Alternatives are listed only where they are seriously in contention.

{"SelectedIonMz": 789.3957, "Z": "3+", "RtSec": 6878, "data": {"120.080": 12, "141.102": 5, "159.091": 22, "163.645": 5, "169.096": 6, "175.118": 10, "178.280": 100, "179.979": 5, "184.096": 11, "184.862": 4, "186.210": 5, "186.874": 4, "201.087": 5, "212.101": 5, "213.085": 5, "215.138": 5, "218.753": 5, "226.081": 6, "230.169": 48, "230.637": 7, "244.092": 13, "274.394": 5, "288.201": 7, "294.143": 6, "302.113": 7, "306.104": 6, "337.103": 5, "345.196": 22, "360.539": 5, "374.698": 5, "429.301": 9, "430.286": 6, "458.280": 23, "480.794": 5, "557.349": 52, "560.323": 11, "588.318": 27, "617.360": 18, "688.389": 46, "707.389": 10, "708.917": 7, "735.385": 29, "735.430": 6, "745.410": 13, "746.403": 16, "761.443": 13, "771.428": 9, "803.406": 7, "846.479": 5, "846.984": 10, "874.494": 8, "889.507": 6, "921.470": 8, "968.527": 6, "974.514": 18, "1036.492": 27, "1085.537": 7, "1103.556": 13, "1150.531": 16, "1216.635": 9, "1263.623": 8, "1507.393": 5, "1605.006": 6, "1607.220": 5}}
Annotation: y1 at 175.118, y2 at 288.201, y5 at 617.360, y6 at 746.403, y7 at 974.514, y8 at 1103.556, y9 at 1216.635, b3 at 588.318, b4 at 735.385, b5 at 921.470, b6 at 1036.492, b7 at 1150.531, b8 at 1263.623, y8-H2O at 1085.537, a3 at 560.323, a4 at 707.389, F immonium at 120.080, W immonium at 159.091, whole tag at 230.169
Proposed peptide: (+229.16)-TQEFWDNLEK(+100.02)ETEVLR
Match confidence: 90%
Alternative assignments: none in contention
Monoisotopic mass: 2365.1641 Da; Backbone bonds with an ion: 11 of 15; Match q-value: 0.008; Protein match: Apolipoprotein A-I (APOA1, P02648); Observed mass: 2365.165 Da; Cleavage: one end was not made by the enzyme; Residues whose order the peaks leave open: T1-E3, T12-V14

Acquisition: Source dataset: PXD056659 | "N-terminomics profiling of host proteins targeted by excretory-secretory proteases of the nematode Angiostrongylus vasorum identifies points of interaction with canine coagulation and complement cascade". Organisms in this study: Canis lupus familiaris and Angiostrongylus vasorum. The peptides result from digestion with trypsin. The measurements used Orbitrap Fusion Lumos as the mass spectrometer and HCD for fragmentation.